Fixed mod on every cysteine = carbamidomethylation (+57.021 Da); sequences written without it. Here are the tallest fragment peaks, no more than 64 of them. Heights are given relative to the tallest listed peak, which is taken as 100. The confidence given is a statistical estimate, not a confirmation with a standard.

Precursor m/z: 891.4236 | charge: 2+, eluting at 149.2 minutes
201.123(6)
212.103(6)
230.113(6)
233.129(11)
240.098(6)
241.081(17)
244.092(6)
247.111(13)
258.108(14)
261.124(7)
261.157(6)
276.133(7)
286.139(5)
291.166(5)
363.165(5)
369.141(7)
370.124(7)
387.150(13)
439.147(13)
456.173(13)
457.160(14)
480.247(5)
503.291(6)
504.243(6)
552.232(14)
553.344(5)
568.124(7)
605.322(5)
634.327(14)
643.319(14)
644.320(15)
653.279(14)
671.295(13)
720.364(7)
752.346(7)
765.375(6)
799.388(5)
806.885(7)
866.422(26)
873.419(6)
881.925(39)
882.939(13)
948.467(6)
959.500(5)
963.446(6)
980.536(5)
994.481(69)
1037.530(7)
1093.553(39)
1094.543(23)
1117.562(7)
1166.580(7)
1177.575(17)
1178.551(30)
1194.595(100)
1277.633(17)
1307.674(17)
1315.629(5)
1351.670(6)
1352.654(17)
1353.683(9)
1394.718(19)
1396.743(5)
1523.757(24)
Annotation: {"201.123": "int. SI", "230.113": "a2", "240.098": "b2-H2O", "241.081": "b2-NH3", "258.108": "b2", "369.141": "b3-H2O", "370.124": "b3-NH3", "387.150": "b3", "456.173": "b4-H2O", "457.160": "b4-NH3", "503.291": "y4", "634.327": "y5", "671.295": "b6-NH3", "765.375": "y6", "866.422": "y7", "881.925": "parent-H2O++", "994.481": "y8", "1093.553": "y9", "1177.575": "y10-NH3", "1194.595": "y10", "1307.674": "y11", "1394.718": "y12", "1523.757": "y13"}
Candidate: QEESITVQTMMNTLR picked at isotope +1
Match confidence: probable, 90%
Calculated monoisotopic mass: 1779.8495 Da
Explained intensity: 57%
Backbone bonds with an ion: 10 of 14
From protein: Secernin-1 (SCRN1, Q12765)
Taxon: Homo sapiens
Measured neutral mass: 1780.833 Da (M+1 peak)
Stretches of unproven order: Q1-E2, N12-R15

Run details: The sample analysed here came from Homo sapiens. Recorded for this sample: material: cell lysate tryptic digest; method: 1D RP UHPLC-MS/MS, 240 min gradient. The protease here was trypsin. Fragmentation = HCD.